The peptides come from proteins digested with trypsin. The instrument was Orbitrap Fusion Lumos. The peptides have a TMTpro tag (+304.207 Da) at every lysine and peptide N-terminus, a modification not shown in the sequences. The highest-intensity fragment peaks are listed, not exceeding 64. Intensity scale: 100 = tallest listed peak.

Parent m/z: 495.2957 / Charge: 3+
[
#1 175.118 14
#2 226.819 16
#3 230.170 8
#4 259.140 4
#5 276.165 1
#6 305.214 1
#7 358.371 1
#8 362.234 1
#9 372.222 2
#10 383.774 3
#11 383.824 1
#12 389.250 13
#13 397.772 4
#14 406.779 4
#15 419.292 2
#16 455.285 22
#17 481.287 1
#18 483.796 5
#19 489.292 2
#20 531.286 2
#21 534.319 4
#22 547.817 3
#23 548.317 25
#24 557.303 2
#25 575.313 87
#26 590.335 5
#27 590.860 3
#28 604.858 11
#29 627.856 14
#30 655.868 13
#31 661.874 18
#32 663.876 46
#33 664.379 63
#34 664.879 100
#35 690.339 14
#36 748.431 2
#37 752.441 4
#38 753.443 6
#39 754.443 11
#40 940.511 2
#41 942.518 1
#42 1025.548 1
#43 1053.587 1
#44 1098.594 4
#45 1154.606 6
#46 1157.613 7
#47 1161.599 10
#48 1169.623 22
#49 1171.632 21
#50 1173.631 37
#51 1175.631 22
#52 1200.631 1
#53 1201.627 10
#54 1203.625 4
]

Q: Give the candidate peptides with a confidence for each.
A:
1) GKN[+0.9840]GELTR, probability 0.99

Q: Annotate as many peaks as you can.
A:
- 175.118: y1
- 259.140: y2-NH3
- 276.165: y2
- 305.214: intact tag
- 362.234: b1
- 372.222: y3-NH3
- 389.250: y3
- 397.772: b2^2+
- 455.285: b3^2+
- 483.796: b4^2+
- 489.292: precursor-H2O^3+
- 548.317: b5^2+
- 557.303: y5-H2O
- 575.313: y5
- 604.858: b6^2+
- 690.339: y6

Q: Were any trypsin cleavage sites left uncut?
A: Yes, 1: after K2.

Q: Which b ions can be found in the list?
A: b1, b2, b3, b4, b5 and b6.

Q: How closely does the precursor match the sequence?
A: The calculated m/z is 495.2957, so the error is +0.1 ppm.